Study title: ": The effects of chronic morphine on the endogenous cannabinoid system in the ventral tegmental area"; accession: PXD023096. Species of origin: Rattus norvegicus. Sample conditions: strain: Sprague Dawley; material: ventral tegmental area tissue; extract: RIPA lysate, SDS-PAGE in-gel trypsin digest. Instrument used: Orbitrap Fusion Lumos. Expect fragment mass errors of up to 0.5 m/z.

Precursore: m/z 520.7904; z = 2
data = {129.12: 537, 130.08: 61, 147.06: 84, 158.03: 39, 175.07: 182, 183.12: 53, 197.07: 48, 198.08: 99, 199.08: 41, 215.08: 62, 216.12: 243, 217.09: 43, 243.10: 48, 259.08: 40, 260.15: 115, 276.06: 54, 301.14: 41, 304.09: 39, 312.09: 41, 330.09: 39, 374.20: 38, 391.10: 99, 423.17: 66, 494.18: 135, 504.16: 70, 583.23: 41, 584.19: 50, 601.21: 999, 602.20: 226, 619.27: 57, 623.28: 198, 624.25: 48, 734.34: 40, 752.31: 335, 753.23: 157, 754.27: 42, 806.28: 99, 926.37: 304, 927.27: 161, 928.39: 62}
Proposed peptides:
1. (-nh3)-QLSKPLSER | firm
Modified residues: ammonia loss on the N-terminus | Chemical formula: C45H77N13O15 | Calculated monoisotopic mass: 1039.5662 Da | Mass error: +0.0 ppm | Share of listed intensity explained: 39% | Neutral mass: 1039.566 Da | Residues the ladder does not order: Q1-S3
Peaks accounted for: 175.07 is y(1); 304.09 is y(2); 391.10 is y(3); 504.16 is y(4); 601.21 is y(5); 301.14 is y(5)^2+; 312.09 is b(3); 158.03 is y(1)-NH3; 374.20 is y(3)-NH3; 583.23 is y(5)-H2O; 584.19 is y(5)-NH3; 423.17 is b(4)-NH3; 197.07 is a(2); 602.20 is y(5) isotope